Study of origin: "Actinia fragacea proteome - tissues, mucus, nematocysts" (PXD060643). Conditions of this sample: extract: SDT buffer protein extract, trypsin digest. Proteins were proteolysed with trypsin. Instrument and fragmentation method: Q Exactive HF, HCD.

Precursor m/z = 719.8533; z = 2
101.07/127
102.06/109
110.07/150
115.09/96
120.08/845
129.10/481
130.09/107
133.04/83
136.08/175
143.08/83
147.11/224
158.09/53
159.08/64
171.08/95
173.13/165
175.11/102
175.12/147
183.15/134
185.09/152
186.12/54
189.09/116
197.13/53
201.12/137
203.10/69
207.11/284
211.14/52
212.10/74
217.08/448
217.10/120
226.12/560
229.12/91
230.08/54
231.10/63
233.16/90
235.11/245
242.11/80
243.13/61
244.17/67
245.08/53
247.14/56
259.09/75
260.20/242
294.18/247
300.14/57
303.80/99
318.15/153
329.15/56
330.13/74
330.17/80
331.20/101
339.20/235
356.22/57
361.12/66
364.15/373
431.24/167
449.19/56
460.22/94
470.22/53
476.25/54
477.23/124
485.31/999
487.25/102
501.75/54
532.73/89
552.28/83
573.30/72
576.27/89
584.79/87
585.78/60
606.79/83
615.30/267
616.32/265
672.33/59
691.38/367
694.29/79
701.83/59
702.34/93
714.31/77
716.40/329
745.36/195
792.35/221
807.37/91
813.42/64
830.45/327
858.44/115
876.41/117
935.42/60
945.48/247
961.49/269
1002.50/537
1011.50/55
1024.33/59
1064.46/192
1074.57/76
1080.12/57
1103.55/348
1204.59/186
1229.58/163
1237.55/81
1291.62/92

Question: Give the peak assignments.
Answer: imm F = 120.08, y9+ = 1002.50, y1-H2O+ = 129.10, y10+ = 1103.55, a2+ = 207.11, y5+ = 616.32, y8+ = 945.48, y2+ = 294.18, b2+ = 235.11, y1+ = 147.11, y6+ = 745.36, y11+ = 1204.59, y3+ = 431.24, b3-H2O+ = 318.15, imm H = 110.07, imm Q = 101.07, b2-H2O+ = 217.10, y7+ = 858.44, imm E = 102.06, y1-NH3+ = 130.09, y12+ = 1291.62, y10++ = 552.28, SLE internal = 330.17, y9++ = 501.75

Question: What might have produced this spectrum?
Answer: FSTTGSLEGQHFK, probability 0.99

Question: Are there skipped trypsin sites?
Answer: Missed cleavages: none.

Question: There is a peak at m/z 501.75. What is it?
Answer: The annotation at m/z 501.75 is y9++, which stands for the last 9 residues (GSLEGQHFK), charge 2+.